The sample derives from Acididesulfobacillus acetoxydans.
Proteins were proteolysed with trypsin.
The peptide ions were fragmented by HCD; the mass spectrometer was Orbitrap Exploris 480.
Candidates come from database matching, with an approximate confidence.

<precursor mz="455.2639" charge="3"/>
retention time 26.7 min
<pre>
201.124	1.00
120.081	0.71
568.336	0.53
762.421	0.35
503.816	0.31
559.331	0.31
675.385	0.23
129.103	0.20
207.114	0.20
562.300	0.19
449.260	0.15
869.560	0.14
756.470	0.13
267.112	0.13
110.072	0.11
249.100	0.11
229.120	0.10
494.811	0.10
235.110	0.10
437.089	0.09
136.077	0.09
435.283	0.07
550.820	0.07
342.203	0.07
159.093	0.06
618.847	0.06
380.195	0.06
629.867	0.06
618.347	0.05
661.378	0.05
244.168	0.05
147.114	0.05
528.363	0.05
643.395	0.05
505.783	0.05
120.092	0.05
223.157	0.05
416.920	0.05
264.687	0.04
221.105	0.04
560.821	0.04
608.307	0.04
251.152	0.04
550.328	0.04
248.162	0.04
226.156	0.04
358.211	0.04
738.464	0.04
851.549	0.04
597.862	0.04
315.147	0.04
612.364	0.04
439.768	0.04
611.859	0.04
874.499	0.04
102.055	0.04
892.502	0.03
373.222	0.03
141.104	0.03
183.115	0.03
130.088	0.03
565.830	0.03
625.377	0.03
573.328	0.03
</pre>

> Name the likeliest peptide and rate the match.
{"DIEHLLDRKPK": "firm, 99%"}

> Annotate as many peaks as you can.
102.055: Imm-E, 110.072: Imm-H, 129.103: y(1)-H2O, 130.088: y(1)-NH3, 147.114: y(1), 201.124: a(2), 223.157: int(HL-CO), 226.156: y(2)-H2O, 229.120: b(2), 244.168: y(2), 249.100: int(EH-H2O), 251.152: int(HL), 264.687: y(4)(2+), 267.112: int(EH), 342.203: int(LLD), 380.195: int(IEH), 416.920: y(10)(3+), 435.283: y(7)(2+), 449.260: prec-H2O(3+), 494.811: y(8)-H2O(2+), 503.816: y(8)(2+), 528.363: y(4), 559.331: y(9)-H2O(2+), 560.821: b(9)(2+), 568.336: y(9)(2+), 608.307: b(5), 625.377: y(5)-H2O, 643.395: y(5), 738.464: y(6)-H2O, 756.470: y(6), 851.549: y(7)-H2O, 869.560: y(7)